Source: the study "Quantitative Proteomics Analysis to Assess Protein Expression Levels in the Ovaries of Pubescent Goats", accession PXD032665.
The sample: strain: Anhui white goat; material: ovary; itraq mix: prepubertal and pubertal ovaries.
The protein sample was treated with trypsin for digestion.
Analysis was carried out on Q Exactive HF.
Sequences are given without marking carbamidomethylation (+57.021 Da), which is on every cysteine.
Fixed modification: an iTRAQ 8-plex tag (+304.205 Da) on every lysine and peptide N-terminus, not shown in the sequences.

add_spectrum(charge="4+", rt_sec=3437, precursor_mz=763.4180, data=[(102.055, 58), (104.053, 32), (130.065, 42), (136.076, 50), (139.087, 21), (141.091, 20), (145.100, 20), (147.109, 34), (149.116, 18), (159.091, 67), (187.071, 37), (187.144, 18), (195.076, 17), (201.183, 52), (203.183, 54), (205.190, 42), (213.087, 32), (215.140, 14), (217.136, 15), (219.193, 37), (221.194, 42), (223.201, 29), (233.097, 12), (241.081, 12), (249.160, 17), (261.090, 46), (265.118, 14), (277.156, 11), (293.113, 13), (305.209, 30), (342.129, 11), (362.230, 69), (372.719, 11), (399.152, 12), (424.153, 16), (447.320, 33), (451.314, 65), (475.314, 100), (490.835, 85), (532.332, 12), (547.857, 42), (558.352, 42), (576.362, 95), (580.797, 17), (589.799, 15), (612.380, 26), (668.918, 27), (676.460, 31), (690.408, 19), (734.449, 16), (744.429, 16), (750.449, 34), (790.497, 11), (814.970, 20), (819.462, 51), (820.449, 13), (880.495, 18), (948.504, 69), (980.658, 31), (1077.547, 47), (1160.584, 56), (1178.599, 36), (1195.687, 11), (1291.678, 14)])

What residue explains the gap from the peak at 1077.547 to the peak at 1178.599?
The residue matching the gap of 101.052 is threonine (T), residue mass 101.048.

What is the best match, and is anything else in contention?
GITWGEETLMEYLENPKK, 0.99

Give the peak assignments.
451.314 y1
980.658 y3
490.835 y3²⁺
547.857 y4²⁺
612.380 y5²⁺
668.918 y6²⁺
750.449 y7²⁺
814.970 y8²⁺
880.495 y9²⁺
362.230 b1
475.314 b2
576.362 b3
819.462 b5
948.504 b6
1077.547 b7
1178.599 b8
1291.678 b9
558.352 b3-H2O
744.429 b4-H2O
1160.584 b8-H2O
447.320 a2
187.071 int(GE)
261.090 int(ME)
265.118 int(EY-CO)
293.113 int(EY)
424.153 int(MEY)
102.055 immonium E
104.053 immonium M
136.076 immonium Y
159.091 immonium W
305.209 tag ion

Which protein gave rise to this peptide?
Cytochrome c (CYCS, P62894, Bos taurus), residues 57 to 74; the same sequence is also encoded elsewhere (other genes: 5).